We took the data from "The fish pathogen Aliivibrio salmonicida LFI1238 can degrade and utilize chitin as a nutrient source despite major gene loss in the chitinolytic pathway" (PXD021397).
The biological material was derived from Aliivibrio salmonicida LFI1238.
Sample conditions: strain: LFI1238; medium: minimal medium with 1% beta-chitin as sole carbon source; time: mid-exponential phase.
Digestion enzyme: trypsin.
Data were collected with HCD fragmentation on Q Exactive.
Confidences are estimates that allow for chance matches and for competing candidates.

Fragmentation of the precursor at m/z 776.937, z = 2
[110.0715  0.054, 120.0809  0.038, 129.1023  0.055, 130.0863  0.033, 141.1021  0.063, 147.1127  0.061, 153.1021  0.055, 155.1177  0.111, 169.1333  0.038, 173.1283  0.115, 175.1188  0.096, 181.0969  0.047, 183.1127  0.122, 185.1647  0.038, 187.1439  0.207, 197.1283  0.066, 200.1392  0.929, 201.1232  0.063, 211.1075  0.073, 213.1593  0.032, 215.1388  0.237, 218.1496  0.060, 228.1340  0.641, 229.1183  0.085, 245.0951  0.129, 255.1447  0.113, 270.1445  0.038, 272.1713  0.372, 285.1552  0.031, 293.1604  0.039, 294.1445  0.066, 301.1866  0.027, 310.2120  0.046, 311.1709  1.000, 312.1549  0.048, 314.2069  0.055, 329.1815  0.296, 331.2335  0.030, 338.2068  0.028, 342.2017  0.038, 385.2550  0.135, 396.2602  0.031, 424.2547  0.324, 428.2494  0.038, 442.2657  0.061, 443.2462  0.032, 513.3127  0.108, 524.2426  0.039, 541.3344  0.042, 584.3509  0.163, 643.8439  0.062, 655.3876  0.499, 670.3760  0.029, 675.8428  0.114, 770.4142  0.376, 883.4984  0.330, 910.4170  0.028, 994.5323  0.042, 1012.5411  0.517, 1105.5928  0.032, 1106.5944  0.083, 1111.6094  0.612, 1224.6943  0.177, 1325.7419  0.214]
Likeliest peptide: NITIVELDAAQLPR (high)
Chemical formula: C68H117N19O22 | Intensity explained: 83% | Bond coverage: 12 of 13 | Protein's organism: Aliivibrio salmonicida | Stretches of unproven order: N1-I2
Fragment matches:
b3-H2O: 311.1709
a2: 200.1392
b2: 228.1340
y10: 1111.6094
y9: 1012.5411
y6: 655.3876
y7: 770.4142
y2: 272.1713
y8: 883.4984
b4-H2O: 424.2547
b3: 329.1815
int(IT): 215.1388
y12: 1325.7419
int(IT-CO): 187.1439
y11: 1224.6943
y5: 584.3509
y3: 385.2550
y2-NH3: 255.1447
y4: 513.3127
y1: 175.1188
int(VE): 229.1183
b2-NH3: 211.1075
int(IT-H2O): 197.1283
int(VE-CO): 201.1232
b4: 442.2657
int(TIV): 314.2069
b3-NH3: 312.1549
b5: 541.3344
y9-H2O: 994.5323
int(IVE): 342.2017
int(IV-CO): 185.1647
int(TIVE): 443.2462
int(IV): 213.1593
b6: 670.3760
a3: 301.1866